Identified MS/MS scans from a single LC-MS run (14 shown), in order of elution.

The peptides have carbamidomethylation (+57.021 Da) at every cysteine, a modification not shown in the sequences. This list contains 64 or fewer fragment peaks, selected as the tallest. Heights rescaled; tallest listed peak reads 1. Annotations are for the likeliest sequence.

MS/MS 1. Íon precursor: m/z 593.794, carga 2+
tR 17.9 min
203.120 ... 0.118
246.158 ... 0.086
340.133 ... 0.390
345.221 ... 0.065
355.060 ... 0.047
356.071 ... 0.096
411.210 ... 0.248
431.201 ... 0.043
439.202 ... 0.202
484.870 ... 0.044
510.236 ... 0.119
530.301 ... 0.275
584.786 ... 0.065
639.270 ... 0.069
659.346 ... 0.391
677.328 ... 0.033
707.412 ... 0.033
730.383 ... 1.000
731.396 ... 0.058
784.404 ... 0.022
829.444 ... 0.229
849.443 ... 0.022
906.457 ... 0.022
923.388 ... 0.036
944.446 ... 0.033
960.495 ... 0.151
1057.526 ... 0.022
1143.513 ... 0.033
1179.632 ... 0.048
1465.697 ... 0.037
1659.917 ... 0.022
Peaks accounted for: 246.158: y2, 340.133: b3-H2O, 345.221: y3, 431.201: internal MVAE, 439.202: b4-H2O, 510.236: b5-H2O, 530.301: y5, 584.786: prec-H2O++, 639.270: b6-H2O, 659.346: y6, 730.383: y7, 731.396: y7 iso1, 829.444: y8, 960.495: y9, 1057.526: y10
Best hit: EPMVAEGQVAR
How sure: very strong, 99%
Calculated monoisotopic mass: 1185.5812 Da
Matched intensity: 78%
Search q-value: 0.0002

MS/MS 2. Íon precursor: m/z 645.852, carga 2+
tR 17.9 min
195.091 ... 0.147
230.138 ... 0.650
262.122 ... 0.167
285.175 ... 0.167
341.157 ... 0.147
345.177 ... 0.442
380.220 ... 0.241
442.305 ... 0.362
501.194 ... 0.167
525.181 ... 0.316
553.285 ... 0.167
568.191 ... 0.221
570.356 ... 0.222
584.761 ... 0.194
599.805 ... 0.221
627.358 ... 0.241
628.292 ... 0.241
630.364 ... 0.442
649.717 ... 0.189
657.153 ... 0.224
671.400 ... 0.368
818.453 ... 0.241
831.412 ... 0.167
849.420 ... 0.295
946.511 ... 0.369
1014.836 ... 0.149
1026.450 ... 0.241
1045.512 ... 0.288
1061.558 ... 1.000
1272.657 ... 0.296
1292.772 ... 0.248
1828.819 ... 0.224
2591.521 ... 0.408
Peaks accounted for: 345.177: b3, 442.305: y4, 570.356: y5, 671.400: y6, 818.453: y7, 831.412: b7-H2O, 849.420: b7, 946.511: y8, 1045.512: b9, 1061.558: y9
Best hit: TKDQFTQPVVK
How sure: very strong, 99%
Calculated monoisotopic mass: 1289.6980 Da
Matched intensity: 40%
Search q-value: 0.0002

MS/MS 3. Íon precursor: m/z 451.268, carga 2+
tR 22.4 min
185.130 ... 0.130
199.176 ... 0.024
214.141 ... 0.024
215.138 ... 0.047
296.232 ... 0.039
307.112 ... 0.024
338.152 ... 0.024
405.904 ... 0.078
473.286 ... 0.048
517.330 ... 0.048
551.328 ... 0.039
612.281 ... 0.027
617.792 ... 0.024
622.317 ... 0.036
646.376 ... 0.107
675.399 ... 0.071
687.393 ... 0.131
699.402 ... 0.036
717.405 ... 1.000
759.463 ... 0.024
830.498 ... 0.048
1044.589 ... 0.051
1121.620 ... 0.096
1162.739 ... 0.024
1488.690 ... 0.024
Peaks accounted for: 185.130: b2, 517.330: y5, 646.376: y6, 699.402: y7-H2O, 717.405: y7, 830.498: y8
Best hit: AIAESIGIK
How sure: very strong, 99%
Calculated monoisotopic mass: 900.5280 Da
Matched intensity: 62%
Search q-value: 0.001

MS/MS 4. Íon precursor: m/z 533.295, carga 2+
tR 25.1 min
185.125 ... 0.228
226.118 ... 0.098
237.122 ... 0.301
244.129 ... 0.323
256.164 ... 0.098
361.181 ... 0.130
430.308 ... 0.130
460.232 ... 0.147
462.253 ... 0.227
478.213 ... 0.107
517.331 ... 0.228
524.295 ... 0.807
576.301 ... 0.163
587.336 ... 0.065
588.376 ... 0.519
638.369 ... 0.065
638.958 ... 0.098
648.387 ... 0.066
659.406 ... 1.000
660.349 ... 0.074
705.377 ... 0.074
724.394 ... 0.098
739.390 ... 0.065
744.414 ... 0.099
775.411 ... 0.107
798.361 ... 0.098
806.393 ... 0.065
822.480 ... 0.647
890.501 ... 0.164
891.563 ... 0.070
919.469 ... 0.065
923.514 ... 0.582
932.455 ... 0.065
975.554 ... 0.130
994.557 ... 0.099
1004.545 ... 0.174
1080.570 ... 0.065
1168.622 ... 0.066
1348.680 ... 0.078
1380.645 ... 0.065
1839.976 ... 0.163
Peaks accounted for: 226.118: b3-H2O, 244.129: b3, 430.308: y4, 460.232: b5-H2O, 462.253: y9++, 478.213: b5, 517.331: y5, 524.295: prec-H2O++, 588.376: y6, 659.406: y7, 806.393: b9, 822.480: y8, 919.469: b10, 923.514: y9, 994.557: y10
Best hit: AATYAASLGLK
How sure: very strong, 99%
Calculated monoisotopic mass: 1064.5866 Da
Matched intensity: 64%
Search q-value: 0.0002
Protein's organism: Klebsiella pneumoniae

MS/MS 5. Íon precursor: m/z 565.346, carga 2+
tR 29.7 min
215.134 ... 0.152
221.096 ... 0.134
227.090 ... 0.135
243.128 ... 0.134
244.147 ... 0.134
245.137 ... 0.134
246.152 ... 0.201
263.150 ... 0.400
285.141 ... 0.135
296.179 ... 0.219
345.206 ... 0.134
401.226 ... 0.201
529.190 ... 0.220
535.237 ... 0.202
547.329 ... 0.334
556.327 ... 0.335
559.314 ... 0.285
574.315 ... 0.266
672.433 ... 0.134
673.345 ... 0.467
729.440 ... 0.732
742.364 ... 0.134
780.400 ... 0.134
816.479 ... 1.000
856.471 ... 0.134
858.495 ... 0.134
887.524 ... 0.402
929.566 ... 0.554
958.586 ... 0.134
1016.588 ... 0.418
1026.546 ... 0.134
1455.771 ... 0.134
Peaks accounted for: 215.134: internal TI, 246.152: y2, 345.206: y3, 401.226: b4, 556.327: prec-H2O++, 559.314: b6, 672.433: y6, 729.440: y7, 816.479: y8, 929.566: y9, 1016.588: y10
Best hit: LSLSGTIIVAR
How sure: very strong, 99%
Calculated monoisotopic mass: 1128.6867 Da
Matched intensity: 49%
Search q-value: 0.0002

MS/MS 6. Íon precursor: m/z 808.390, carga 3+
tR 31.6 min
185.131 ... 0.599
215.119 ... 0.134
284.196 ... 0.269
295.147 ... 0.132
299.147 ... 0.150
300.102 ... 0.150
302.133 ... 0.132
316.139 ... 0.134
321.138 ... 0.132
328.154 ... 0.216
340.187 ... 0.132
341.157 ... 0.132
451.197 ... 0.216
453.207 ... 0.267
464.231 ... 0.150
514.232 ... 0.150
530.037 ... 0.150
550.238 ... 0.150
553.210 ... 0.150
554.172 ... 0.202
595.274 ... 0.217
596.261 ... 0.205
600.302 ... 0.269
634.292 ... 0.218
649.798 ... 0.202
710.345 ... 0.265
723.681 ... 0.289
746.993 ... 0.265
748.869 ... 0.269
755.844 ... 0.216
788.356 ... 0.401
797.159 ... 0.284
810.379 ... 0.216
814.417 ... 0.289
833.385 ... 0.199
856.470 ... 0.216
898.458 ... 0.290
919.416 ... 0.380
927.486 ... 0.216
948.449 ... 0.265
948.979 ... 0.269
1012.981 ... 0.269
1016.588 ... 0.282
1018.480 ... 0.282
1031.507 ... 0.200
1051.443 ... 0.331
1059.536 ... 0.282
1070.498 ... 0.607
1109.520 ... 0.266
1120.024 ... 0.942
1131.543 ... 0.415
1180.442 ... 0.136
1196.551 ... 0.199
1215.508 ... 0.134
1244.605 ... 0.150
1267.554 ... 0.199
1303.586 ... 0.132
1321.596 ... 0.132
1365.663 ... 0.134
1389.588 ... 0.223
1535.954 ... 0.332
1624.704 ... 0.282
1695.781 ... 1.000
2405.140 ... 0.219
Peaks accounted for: 185.131: b2, 284.196: b3, 328.154: internal QAQ, 595.274: y4, 710.345: b7-H2O, 748.869: y13++, 927.486: b9, 948.449: y17++, 1012.981: y18++, 1070.498: y19++, 1109.520: y9, 1120.024: y20++, 1196.551: y10, 1624.704: y14, 1695.781: y15
Best hit: ALVDETVAQAQTSGEAEKWFDK
How sure: strong, 90%
Calculated monoisotopic mass: 2422.1652 Da
Matched intensity: 36%
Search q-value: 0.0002

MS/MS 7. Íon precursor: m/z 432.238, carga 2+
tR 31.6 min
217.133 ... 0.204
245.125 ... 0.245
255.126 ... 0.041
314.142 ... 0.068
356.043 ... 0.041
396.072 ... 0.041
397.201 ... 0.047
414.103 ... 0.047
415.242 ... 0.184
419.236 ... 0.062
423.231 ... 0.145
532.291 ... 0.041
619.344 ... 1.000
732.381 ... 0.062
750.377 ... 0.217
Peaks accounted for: 217.133: a2, 245.125: b2, 314.142: b3-H2O, 419.236: y3, 423.231: prec-H2O++, 619.344: y5, 732.381: y6-H2O, 750.377: y6
Best hit: LMSLPFR
How sure: strong, 90%
Calculated monoisotopic mass: 862.4735 Da
Matched intensity: 82%
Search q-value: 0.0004

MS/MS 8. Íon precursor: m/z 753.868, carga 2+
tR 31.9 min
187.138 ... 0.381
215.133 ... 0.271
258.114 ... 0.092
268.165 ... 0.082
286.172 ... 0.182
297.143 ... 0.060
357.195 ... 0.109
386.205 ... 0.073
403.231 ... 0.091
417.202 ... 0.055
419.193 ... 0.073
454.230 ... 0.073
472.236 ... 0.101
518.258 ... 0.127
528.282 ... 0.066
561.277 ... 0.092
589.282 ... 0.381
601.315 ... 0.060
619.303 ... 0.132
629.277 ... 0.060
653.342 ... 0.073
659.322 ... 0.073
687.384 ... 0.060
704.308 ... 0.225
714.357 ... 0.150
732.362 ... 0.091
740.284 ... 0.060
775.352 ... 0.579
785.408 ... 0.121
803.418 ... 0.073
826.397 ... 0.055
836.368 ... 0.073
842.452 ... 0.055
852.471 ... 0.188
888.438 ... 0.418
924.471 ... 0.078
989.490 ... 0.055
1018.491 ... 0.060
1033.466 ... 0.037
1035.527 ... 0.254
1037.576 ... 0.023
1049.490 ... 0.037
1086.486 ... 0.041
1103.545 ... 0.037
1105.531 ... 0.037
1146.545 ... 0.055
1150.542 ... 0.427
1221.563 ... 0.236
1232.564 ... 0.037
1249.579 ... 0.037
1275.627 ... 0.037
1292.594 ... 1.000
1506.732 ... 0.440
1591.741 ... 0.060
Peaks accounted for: 187.138: a2, 215.133: b2, 268.165: b3-H2O, 286.172: b3, 386.205: y3-NH3, 403.231: y3, 454.230: b5-H2O, 472.236: b5, 518.258: y4, 589.282: y5, 619.303: b6, 704.308: y6, 714.357: b7-H2O, 732.362: b7, 775.352: y7, 785.408: b8-H2O, 803.418: b8, 888.438: y8, 989.490: b10, 1018.491: y9-NH3, 1035.527: y9, 1086.486: b11-H2O, 1150.542: y10, 1221.563: y11, 1232.564: b12, 1292.594: y12, 1506.732: prec
Best hit: TIAADFLADADQQK
How sure: very strong, 99%
Calculated monoisotopic mass: 1505.7362 Da
Matched intensity: 78%
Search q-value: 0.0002

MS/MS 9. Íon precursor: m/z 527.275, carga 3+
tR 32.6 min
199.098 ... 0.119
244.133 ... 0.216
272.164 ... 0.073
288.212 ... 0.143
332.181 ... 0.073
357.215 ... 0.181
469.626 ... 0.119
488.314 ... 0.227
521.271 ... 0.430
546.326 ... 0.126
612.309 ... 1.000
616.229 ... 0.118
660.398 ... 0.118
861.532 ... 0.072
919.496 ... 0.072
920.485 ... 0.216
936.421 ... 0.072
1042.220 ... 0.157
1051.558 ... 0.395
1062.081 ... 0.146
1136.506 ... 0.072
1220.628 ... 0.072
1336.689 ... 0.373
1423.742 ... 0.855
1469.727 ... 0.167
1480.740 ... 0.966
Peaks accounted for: 244.133: b3, 288.212: y2, 357.215: b4, 521.271: prec-H2O+++, 612.309: y10++, 1051.558: y8, 1336.689: y11, 1423.742: y12, 1480.740: y13
Best hit: VGSIGDFFSRPEIR
How sure: strong, 90%
Calculated monoisotopic mass: 1578.8154 Da
Matched intensity: 69%
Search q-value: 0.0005

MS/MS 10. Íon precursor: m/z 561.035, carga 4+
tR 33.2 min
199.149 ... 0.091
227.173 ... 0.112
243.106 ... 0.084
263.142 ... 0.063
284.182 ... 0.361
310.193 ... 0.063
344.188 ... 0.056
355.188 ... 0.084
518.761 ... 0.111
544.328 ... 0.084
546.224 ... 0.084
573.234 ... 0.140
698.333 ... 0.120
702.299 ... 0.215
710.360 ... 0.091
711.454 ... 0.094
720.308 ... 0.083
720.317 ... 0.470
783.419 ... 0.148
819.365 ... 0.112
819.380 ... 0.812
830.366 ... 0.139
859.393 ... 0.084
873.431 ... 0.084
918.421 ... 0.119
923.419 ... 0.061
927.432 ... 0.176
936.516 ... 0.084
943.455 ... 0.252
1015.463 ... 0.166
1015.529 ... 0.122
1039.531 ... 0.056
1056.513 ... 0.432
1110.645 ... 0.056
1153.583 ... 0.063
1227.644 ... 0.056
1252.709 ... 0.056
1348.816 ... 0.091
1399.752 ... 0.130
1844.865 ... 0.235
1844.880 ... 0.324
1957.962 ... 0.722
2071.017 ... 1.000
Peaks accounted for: 227.173: internal LL, 284.182: y2, 573.234: y4, 702.299: y5-H2O, 720.317: y5, 819.380: y6, 918.421: y7, 1015.529: y8, 1039.531: b18-NH3++, 1844.865: y15, 1957.962: b17, 2071.017: y17
Best hit: GLLIQSIRDDDPVVFCEHK
How sure: strong, 90%
Calculated monoisotopic mass: 2240.1260 Da
Matched intensity: 55%
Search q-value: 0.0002

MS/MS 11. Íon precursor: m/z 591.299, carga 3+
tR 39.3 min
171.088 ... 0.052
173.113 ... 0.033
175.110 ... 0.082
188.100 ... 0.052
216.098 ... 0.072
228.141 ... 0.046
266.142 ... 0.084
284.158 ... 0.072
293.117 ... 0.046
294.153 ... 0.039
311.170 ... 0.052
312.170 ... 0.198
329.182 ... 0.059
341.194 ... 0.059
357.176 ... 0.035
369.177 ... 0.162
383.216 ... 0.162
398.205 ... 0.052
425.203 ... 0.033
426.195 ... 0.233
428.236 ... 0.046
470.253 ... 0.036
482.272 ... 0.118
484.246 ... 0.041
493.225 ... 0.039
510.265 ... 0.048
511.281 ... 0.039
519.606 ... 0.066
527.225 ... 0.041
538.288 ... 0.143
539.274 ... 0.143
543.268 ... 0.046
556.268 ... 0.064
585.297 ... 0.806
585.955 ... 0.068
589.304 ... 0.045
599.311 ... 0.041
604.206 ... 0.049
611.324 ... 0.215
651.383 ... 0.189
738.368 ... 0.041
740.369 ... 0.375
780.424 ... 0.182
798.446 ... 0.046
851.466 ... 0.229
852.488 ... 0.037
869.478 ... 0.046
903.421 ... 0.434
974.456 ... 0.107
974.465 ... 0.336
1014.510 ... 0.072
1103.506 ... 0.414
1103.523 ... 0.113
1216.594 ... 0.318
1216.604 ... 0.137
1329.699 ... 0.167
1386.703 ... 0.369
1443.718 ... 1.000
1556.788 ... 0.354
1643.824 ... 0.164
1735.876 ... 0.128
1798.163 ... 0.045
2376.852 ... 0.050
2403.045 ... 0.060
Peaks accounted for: 188.100: a2, 216.098: b2, 293.117: internal YE, 311.170: b3-H2O, 312.170: y2, 329.182: b3, 369.177: b4-NH3, 383.216: y3, 425.203: b5-H2O, 426.195: b5-NH3, 482.272: y4, 519.606: y14+++, 538.288: b6-H2O, 539.274: b6-NH3, 543.268: y9-H2O++, 585.297: prec-H2O+++, 611.324: y5, 651.383: b7-H2O, 740.369: y6, 780.424: b8-H2O, 798.446: b8, 851.466: b9-H2O, 869.478: b9, 903.421: y7, 974.465: y8, 1014.510: b10-H2O, 1103.506: y9, 1216.594: y10, 1329.699: y11, 1386.703: y12, 1443.718: y13, 1556.788: y14, 1643.824: y15
Best hit: QSLGGLIEAYEEVAHR
How sure: very strong, 99%
Calculated monoisotopic mass: 1770.8901 Da
Matched intensity: 80%
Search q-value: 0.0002
Protein's organism: Klebsiella pneumoniae

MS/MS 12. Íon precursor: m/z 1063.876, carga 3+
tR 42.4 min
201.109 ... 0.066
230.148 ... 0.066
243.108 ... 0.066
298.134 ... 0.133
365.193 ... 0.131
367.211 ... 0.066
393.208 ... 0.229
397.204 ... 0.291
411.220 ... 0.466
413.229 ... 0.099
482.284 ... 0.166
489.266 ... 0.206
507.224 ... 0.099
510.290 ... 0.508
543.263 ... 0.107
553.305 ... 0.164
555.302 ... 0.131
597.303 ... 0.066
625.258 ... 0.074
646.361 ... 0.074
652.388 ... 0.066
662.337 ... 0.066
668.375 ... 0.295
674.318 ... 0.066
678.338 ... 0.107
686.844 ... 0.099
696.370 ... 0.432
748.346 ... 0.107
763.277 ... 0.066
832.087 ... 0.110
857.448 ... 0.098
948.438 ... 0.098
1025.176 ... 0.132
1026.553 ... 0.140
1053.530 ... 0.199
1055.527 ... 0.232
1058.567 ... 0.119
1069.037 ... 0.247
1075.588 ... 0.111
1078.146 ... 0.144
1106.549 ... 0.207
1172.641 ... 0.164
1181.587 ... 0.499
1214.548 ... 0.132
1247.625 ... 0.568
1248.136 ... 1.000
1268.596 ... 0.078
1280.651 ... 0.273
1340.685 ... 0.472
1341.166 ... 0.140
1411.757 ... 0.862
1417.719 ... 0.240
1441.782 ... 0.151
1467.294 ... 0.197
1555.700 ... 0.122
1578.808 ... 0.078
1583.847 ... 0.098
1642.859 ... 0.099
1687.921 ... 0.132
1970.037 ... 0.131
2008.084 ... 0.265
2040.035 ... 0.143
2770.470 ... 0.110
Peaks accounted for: 298.134: internal PAE, 365.193: internal HVQ, 393.208: b4-H2O, 397.204: internal PAEV, 411.220: b4, 510.290: b5, 668.375: a6, 696.370: b6, 857.448: y15-NH3++, 1053.530: y9, 1069.037: b20++, 1106.549: y20++, 1181.587: y10, 1247.625: b23++, 1248.136: b23++ iso1, 1280.651: y11, 1340.685: y24++, 1341.166: y24++ iso1, 1417.719: y12, 1970.037: y18
Best hit: LPAEVWPQGELPAALAEHVQPLFSTDFAR
How sure: strong, 90%
Calculated monoisotopic mass: 3188.6295 Da
Matched intensity: 53%
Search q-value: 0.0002

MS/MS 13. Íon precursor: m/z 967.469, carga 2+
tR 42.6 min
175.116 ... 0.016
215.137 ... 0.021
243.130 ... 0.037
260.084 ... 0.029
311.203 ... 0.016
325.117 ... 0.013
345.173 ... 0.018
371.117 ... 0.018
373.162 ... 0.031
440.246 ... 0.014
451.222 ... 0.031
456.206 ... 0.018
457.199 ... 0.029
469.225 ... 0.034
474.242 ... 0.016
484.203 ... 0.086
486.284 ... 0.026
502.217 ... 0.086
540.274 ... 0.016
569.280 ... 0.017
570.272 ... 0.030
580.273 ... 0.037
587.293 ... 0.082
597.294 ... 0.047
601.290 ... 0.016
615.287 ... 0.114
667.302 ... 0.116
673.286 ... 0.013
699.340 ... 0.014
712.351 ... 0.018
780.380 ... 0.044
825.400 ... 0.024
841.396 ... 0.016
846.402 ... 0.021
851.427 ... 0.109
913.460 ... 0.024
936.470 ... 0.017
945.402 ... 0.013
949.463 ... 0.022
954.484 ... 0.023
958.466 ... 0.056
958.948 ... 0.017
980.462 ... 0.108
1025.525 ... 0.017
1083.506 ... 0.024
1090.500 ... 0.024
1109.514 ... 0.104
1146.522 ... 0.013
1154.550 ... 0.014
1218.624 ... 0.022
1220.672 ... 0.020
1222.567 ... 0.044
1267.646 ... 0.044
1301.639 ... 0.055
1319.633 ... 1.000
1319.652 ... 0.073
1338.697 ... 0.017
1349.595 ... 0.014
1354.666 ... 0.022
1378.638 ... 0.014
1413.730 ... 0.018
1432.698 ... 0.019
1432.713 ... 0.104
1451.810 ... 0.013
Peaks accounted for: 175.116: y1, 215.137: a2, 243.130: b2, 260.084: internal SGD, 451.222: y3, 469.225: internal PLEE, 484.203: b5-H2O, 502.217: b5, 580.273: y4, 587.293: a6, 597.294: b6-H2O, 615.287: b6, 667.302: y5, 712.351: b7, 780.380: y6, 825.400: b8, 846.402: y15++, 851.427: y7, 936.470: b9-H2O, 954.484: b9, 958.466: prec-H2O++, 958.948: prec-NH3++, 980.462: y8, 1083.506: b10, 1109.514: y9, 1154.550: b11, 1222.567: y10, 1267.646: b12, 1301.639: y11-H2O, 1319.652: y11, 1354.666: b13, 1432.713: y12
Best hit: LESGDLPLEEALSEFER
How sure: very strong, 99%
Calculated monoisotopic mass: 1932.9317 Da
Matched intensity: 51%
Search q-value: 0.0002
Protein's organism: Klebsiella pneumoniae

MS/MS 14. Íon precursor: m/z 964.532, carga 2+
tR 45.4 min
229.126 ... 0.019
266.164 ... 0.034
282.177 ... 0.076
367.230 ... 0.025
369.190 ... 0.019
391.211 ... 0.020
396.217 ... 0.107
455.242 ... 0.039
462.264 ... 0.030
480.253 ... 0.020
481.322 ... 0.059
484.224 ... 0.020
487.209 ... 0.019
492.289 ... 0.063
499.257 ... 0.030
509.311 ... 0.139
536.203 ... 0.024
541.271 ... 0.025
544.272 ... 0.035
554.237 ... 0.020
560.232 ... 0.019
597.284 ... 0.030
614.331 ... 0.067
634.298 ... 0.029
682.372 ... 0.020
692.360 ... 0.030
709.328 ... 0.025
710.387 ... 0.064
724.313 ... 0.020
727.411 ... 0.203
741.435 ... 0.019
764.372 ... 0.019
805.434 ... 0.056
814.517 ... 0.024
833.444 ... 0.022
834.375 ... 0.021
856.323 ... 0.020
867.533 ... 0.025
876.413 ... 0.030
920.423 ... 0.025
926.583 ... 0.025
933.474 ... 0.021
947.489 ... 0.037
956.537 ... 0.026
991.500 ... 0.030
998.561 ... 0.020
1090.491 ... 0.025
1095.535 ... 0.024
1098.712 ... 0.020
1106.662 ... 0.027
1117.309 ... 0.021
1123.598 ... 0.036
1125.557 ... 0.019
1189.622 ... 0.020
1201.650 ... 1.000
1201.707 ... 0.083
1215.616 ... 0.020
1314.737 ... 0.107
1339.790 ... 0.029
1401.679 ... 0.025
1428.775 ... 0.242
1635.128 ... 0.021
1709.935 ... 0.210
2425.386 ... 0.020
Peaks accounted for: 282.177: internal PAL, 369.190: b4-H2O, 396.217: internal PALN, 492.289: y4, 509.311: internal PALNI, 544.272: y10-NH3++, 597.284: b6-NH3, 614.331: b6, 692.360: y6, 710.387: b7-NH3, 727.411: b7, 805.434: y7, 991.500: y9, 1123.598: b11, 1201.650: y11, 1314.737: y12, 1428.775: y13, 1709.935: y16
Best hit: FAPALNIPLADIAEAFVR
How sure: strong, 90%
Calculated monoisotopic mass: 1927.0567 Da
Matched intensity: 68%
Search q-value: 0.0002

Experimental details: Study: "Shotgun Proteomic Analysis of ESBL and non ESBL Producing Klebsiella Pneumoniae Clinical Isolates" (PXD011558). Sample species: Klebsiella pneumoniae subsp. pneumoniae KP5-1. The protease used was trypsin. Instrument of acquisition: TripleTOF 5600.